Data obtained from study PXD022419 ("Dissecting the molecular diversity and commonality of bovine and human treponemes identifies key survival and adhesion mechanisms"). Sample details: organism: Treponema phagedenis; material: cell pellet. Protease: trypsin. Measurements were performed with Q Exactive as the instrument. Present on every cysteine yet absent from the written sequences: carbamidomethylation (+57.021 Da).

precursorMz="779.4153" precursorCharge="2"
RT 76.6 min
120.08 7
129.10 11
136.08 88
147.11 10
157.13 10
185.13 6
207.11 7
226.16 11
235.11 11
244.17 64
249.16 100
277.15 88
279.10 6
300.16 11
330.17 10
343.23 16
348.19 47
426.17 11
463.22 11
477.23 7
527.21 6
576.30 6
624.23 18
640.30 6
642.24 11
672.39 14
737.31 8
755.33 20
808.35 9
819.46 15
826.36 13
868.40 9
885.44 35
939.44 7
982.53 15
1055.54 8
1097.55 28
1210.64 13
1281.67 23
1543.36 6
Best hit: LYALDYFSEIVPK
Match probability: 99%
Chemical formula: C76H112N14O21 | Monoisotopic mass: 1556.8126 Da | Share of listed intensity explained: 81% | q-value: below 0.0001 | Neutral mass: 1556.816 Da | Stretches of unproven order: L1-Y2, S8-I10
Fragment annotation:
a2	249.16
b2	277.15
immonium Y	136.08
y2	244.17
b3	348.19
y9	1097.55
y11	1281.67
y3	343.23
y8	982.53
y7	819.46
y6	672.39
y10	1210.64
internal DYF	426.17
internal ALD	300.16
internal YALD	463.22
internal YA	235.11
y1-H2O	129.10
y2-H2O	226.16
y1	147.11
internal AL-CO	157.13
internal SEI	330.17
internal FSEI	477.23
internal YA-CO	207.11
immonium F	120.08
internal DY	279.10
b5	576.30
internal YFSE	527.21
internal AL	185.13